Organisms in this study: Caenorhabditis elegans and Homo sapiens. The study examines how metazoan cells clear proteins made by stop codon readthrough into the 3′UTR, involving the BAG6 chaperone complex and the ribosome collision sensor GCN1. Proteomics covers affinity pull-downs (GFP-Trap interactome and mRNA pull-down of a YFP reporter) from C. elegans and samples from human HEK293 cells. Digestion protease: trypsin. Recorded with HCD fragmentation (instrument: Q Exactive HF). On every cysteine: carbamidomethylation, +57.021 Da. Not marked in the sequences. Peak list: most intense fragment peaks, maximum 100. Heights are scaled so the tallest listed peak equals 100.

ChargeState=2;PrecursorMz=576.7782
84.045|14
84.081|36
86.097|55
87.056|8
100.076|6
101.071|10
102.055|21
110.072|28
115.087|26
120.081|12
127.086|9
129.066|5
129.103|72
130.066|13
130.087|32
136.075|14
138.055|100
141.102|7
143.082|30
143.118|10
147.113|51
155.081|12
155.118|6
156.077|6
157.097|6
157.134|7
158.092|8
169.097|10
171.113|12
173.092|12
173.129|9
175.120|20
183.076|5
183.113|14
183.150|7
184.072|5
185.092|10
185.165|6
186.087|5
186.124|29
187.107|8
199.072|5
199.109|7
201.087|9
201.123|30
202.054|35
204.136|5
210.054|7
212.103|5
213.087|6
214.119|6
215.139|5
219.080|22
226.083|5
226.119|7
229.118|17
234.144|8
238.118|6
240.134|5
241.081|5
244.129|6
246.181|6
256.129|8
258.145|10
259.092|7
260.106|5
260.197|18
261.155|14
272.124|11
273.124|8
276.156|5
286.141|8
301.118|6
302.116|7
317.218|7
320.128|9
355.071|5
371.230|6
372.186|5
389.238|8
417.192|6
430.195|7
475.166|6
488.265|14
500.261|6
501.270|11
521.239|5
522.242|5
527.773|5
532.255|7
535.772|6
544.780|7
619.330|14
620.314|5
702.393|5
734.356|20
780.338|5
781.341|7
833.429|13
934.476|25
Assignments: 147.113: y1; 260.197: y2; 389.238: y3; 619.330: y5; 734.356: y6; 833.429: y7; 934.476: y8; 219.080: b2; 320.128: b3; 129.103: y1-H2O; 130.087: y1-NH3; 371.230: y3-H2O; 532.255: y9-H2O++; 155.081: b2-CH4SO; 256.129: b3-CH4SO; 302.116: b3-H2O; 544.780: parent-CH4SO++; 475.166: internal DTEE; 84.045: E-H2O immonium; 84.081: K-NH3 immonium; 86.097: L/I immonium; 102.055: E immonium
Best hit: AM[+15.9949]TVDTEELK, 0.99
Calculated mass: 1151.5380 Da
Share of listed intensity explained: 36%
Cleavages seen: 7 of 9
From protein: CHCH domain-containing protein (CELE_ZK616.3, V6CJI3)
Measured neutral mass: 1151.542 Da